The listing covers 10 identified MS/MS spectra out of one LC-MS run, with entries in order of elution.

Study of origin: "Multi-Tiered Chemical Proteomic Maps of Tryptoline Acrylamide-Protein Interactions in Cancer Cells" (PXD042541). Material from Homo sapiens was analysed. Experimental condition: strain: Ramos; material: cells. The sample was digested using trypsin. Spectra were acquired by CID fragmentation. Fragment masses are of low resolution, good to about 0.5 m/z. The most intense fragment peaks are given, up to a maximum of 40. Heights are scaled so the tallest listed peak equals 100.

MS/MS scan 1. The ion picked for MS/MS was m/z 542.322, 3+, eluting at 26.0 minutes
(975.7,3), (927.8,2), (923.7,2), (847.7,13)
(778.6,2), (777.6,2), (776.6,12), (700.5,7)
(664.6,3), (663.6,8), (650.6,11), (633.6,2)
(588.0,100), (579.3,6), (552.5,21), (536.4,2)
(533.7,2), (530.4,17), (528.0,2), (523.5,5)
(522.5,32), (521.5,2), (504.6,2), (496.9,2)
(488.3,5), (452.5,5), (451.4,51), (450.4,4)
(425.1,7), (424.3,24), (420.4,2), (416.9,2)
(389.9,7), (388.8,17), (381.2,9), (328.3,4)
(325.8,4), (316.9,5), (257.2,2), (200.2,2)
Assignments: y1 at 451.4; y2 at 522.5; y3 at 650.6; y3²⁺ at 325.8; b4 at 663.6; b5 at 776.6; b5²⁺ at 388.8; b6 at 847.7; b6²⁺ at 424.3; b7 at 975.7; b8²⁺ at 552.5; b9²⁺ at 588.0; y1+i at 452.5; y2+i at 523.5; b4+i at 664.6; b5+i at 777.6
Likeliest peptide: (tmtpro)-AESALAQQAK(tmtpro)
Certainty: confident
Elemental formula: C58[13C]14H123N15[15N]4O22 | Matched intensity: 76% | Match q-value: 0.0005 | Neutral mass: 1623.944 Da | Stretches of unproven order: A1-A4

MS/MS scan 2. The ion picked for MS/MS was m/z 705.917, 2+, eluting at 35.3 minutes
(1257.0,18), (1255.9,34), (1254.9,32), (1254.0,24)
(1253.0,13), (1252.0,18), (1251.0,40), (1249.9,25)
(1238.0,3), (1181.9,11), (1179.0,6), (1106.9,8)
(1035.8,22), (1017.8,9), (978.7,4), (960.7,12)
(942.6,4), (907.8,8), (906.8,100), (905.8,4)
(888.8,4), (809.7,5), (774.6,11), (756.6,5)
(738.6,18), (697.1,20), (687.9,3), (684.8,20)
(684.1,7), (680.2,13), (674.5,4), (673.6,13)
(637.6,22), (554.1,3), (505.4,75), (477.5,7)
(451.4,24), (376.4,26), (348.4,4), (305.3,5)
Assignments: y1 at 451.4; y2 at 637.6; y3 at 738.6; y4 at 809.7; y5 at 906.8; y6 at 1035.8; b1 at 376.4; b2 at 505.4; b4 at 673.6; b5 at 774.6; b6 at 960.7; y5-H2O at 888.8; y6-H2O at 1017.8; b5-H2O at 756.6; b6-H2O at 942.6; a1 at 348.4; a2 at 477.5; precursor-H2O²⁺ at 697.1; b4+i at 674.5; y5+i at 907.8
Likeliest peptide: (tmtpro)-AEPATWK(tmtpro)
Certainty: confident
Elemental formula: C53[13C]14H105N11[15N]4O17 | Matched intensity: 58% | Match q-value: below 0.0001 | Neutral mass: 1409.819 Da | Stretches of unproven order: none

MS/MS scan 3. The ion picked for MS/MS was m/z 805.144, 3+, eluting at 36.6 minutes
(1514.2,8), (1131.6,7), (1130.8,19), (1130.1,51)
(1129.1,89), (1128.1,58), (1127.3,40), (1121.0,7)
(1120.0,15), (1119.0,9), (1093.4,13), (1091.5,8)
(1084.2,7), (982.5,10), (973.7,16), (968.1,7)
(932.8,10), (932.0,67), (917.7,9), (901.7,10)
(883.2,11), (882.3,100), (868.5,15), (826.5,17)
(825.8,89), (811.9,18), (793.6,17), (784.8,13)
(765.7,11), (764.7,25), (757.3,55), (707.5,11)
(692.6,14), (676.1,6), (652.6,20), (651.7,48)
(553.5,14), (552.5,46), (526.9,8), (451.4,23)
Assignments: y1 at 451.4; y2 at 552.5; y3 at 651.7; y4 at 764.7; y5 at 901.7; b4²⁺ at 526.9; b7²⁺ at 692.6; b8²⁺ at 757.3; b9²⁺ at 825.8; b10²⁺ at 882.3; b11²⁺ at 932.0; b12²⁺ at 982.5; y2+i at 553.5; y3+i at 652.6; y4+i at 765.7
Likeliest peptide: (tmtpro)-SK(tmtpro)VEETTEHLVTK(tmtpro)
Certainty: confident
Elemental formula: C88[13C]21H184N20[15N]6O33 | Matched intensity: 53% | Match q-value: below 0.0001 | Neutral mass: 2412.410 Da | Stretches of unproven order: S1-E4, E5-T7

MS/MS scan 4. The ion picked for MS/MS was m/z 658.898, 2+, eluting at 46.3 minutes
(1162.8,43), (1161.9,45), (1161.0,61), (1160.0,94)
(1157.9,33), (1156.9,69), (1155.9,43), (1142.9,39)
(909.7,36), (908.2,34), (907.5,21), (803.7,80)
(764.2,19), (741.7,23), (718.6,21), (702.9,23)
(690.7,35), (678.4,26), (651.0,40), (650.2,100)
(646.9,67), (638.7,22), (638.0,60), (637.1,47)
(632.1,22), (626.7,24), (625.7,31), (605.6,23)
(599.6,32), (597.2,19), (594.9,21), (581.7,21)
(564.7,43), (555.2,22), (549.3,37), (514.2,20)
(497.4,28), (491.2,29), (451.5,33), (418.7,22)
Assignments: y6 at 741.7; b4 at 690.7; b5 at 803.7; b8 at 1142.9; y4-NH3 at 497.4; precursor-H2O²⁺ at 650.2
Likeliest peptide: (tmtpro)-TAVNLPLER
Certainty: fairly confident
Elemental formula: C52[13C]7H102N14[15N]2O17 | Matched intensity: 20% | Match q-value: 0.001 | Neutral mass: 1315.781 Da | Stretches of unproven order: T1-V3, P6-E8

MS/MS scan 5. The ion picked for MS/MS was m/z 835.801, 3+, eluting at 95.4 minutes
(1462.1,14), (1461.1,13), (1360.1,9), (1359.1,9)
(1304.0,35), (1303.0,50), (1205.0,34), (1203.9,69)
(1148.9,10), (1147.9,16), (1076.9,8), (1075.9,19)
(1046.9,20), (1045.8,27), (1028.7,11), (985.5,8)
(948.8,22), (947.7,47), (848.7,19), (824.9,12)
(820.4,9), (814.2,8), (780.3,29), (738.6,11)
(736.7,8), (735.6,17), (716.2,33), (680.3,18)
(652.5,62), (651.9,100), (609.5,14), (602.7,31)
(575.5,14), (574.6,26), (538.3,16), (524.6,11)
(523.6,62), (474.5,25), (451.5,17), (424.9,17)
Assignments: y1 at 451.5; y3 at 609.5; y4 at 738.6; y6 at 948.8; y7 at 1045.8; y7²⁺ at 523.6; y9 at 1303.0; y9²⁺ at 651.9; y10²⁺ at 716.2; y11²⁺ at 780.3; b4 at 735.6; b5 at 848.7; b6 at 947.7; b6²⁺ at 474.5; b7 at 1075.9; b8 at 1203.9; b8²⁺ at 602.7; b10 at 1461.1; b4+i at 736.7; y7+i at 1046.9; b7+i at 1076.9; b8+i at 1205.0; y9+i at 1304.0; b10+i at 1462.1
Likeliest peptide: (tmtpro)-SLTELVQQPC(cam)PPIEASK(tmtpro)
Certainty: confident
Elemental formula: C98[13C]14H187N23[15N]4O34S | Matched intensity: 74% | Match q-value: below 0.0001 | Neutral mass: 2504.381 Da | Stretches of unproven order: S1-E4, P9-C10, P12-I13, A15-S16

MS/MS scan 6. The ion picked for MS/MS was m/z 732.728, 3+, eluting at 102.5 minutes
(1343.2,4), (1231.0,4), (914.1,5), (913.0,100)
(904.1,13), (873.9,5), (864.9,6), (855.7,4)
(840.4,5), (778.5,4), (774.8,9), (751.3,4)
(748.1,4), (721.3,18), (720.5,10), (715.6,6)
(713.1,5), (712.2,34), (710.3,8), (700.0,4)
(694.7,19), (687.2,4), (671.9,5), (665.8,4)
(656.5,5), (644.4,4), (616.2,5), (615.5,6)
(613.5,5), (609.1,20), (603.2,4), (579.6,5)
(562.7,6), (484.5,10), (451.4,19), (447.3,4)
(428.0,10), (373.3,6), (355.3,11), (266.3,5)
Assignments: y1 at 451.4; y2 at 579.6; y3 at 694.7; y4²⁺ at 428.0; y5²⁺ at 484.5; y13³⁺ at 609.1; y16³⁺ at 700.0; b4 at 373.3; b12²⁺ at 615.5; b13²⁺ at 671.9; b16²⁺ at 873.9; b4-H2O at 355.3
Likeliest peptide: (ac)-GTTAPGPIHLLELC(cam)DQK(tmtpro)
Certainty: fairly confident
Elemental formula: C90[13C]7H159N23[15N]2O30S | Matched intensity: 30% | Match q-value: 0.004 | Neutral mass: 2195.162 Da | Stretches of unproven order: T2-A4, P5-E12

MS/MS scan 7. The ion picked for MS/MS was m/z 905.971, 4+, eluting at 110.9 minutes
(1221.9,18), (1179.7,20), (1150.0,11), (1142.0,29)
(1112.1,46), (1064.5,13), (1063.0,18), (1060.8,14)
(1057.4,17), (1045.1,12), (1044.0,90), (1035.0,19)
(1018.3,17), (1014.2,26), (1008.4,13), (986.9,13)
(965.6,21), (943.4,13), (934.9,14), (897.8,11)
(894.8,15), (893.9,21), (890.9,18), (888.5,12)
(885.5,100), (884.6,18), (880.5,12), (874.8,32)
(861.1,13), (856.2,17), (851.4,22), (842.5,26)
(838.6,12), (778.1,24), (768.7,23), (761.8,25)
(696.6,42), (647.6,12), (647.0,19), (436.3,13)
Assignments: y3 at 436.3; y7 at 851.4; y10 at 1179.7; y13²⁺ at 768.7; b6²⁺ at 647.0; b7²⁺ at 696.6; b8²⁺ at 778.1; b9²⁺ at 842.5; b11²⁺ at 943.4; b12²⁺ at 986.9; b13²⁺ at 1044.0; b15²⁺ at 1142.0; b16²⁺ at 1221.9; b3 or y8 at 965.6
Likeliest peptide: (tmtpro)-DIK(tmtpro)DLVVYENSSNPVC(cam)TLNDTAQFNR
Certainty: fairly confident
Elemental formula: C144[13C]14H252N38[15N]4O52S | Matched intensity: 41% | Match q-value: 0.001 | Neutral mass: 3619.855 Da | Stretches of unproven order: D1-V6, N10-S11, P14-V15, T17-N19, D20-Q23, F24-R26

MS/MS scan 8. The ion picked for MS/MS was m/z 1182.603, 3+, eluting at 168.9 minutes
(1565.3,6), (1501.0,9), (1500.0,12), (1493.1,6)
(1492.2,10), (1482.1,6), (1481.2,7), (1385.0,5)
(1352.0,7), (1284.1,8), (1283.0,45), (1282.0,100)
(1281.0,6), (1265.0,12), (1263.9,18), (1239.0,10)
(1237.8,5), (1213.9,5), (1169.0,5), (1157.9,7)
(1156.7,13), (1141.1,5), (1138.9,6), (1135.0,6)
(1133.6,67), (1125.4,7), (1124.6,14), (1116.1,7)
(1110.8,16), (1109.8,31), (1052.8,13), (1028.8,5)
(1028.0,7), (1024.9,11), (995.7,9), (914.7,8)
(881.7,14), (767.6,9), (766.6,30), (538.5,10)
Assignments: y2 at 538.5; y4 at 766.6; y5 at 881.7; y6 at 995.7; y7 at 1052.8; y8 at 1109.8; y10 at 1352.0; y11 at 1481.2; y16²⁺ at 1028.0; b8 at 1169.0; b9 at 1282.0; b11 at 1492.2; b9-H2O at 1263.9; b16-H2O²⁺ at 1024.9; y9 or b20-H2O²⁺ at 1239.0; y4+i at 767.6; y8+i at 1110.8; b9-H2O+i at 1265.0; b9+i at 1283.0; y11+i at 1482.1; b11+i at 1493.1
Likeliest peptide: (tmtpro)-IGEDFSNTIPISSLTWELEGGNDPMSK(tmtpro)
Certainty: fairly confident
Elemental formula: C144[13C]14H247N33[15N]4O52S | Matched intensity: 65% | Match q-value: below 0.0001 | Neutral mass: 3544.787 Da | Stretches of unproven order: I1-T8, P10-I11, S12-W16, L18-E19, P24-M25, S26-K27

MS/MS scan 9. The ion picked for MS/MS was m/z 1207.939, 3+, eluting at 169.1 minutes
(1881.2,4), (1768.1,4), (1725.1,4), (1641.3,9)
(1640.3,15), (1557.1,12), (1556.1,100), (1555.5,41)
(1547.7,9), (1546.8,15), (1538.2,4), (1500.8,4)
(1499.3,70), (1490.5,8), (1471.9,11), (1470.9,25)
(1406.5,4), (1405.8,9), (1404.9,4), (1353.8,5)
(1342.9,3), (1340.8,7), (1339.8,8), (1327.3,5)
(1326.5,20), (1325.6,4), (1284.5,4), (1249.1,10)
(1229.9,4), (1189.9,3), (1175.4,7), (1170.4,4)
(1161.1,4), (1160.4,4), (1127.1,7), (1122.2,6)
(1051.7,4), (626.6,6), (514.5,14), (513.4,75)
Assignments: y4 at 513.4; y5 at 626.6; b9 at 1339.8; b10 at 1470.9; b13 at 1768.1; b14 at 1881.2; b20²⁺ at 1249.1; b21²⁺ at 1284.5; b26²⁺ at 1555.5; y4+i at 514.5; b9+i at 1340.8; b10+i at 1471.9
Likeliest peptide: (tmtpro)-MNAEEDSEEMPSLLTSTVQVASDNLIPQIR
Certainty: fairly confident
Elemental formula: C146[13C]7H254N38[15N]2O56S2 | Matched intensity: 38% | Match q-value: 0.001 | Neutral mass: 3620.795 Da | Stretches of unproven order: M1-E9, P11-L13, T15-V20, S22-L25, P27-R30

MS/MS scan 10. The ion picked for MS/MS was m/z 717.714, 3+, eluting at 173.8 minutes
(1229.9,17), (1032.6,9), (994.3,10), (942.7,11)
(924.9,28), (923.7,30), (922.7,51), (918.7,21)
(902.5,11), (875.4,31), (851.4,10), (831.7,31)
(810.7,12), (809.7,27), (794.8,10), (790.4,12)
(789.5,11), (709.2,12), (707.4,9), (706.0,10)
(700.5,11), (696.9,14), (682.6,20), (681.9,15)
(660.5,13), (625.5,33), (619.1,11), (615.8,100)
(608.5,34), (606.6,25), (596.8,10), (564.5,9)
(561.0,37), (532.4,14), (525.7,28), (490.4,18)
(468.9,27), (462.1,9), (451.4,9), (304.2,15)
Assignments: y2 at 304.2; y4 at 532.4; y5 at 660.5; y6 at 789.5; y7 at 902.5; y10²⁺ at 608.5; b6²⁺ at 525.7; b7²⁺ at 561.0; b8²⁺ at 625.5; b9²⁺ at 681.9; b12²⁺ at 875.4; b5-H2O at 918.7; b6-NH3 at 1032.6
Likeliest peptide: (tmtpro)-DFQQLLAELEQEVER
Certainty: fairly confident
Elemental formula: C88[13C]7H152N22[15N]2O32 | Matched intensity: 33% | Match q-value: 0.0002 | Neutral mass: 2150.120 Da | Stretches of unproven order: D1-L5, E14-R15